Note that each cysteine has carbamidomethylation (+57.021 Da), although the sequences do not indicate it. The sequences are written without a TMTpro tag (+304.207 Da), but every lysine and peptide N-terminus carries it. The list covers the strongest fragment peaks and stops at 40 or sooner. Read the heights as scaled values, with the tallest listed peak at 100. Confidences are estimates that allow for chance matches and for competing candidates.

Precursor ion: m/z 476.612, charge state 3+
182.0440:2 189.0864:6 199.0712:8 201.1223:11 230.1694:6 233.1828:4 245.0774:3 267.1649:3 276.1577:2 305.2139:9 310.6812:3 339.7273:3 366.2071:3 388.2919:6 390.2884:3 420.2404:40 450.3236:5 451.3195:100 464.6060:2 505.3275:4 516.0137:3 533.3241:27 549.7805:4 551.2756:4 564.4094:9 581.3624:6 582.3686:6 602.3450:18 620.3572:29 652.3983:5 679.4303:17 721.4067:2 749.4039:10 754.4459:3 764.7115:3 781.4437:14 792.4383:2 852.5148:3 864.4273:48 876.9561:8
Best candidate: DISEDLK
Assignment confidence: favoured, 65%
Lower-ranked matches: DISEDIK, outside chance, 30%
Matched peaks, assuming the first: {"y(1)": 451.3195, "y(2)": 564.4094, "y(3)": 679.4303, "b(1)": 420.2404, "b(2)": 533.3241, "b(3)": 620.3572, "b(4)": 749.4039, "b(5)": 864.4273, "b(3)-H2O": 602.3450, "a(2)": 505.3275, "a(4)": 721.4067, "internal IS": 201.1223, "internal ED": 245.0774, "intact tag": 305.2139}

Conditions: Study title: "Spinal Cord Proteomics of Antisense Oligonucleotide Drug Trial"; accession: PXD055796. Sample origin: Homo sapiens. Conditions of this sample: run type: fraction series; material: spinal cord tissue; extract: high-pH reversed-phase peptide fraction; fraction: 55. Digestion: trypsin. Spectra from Orbitrap Astral, fragmentation method HCD.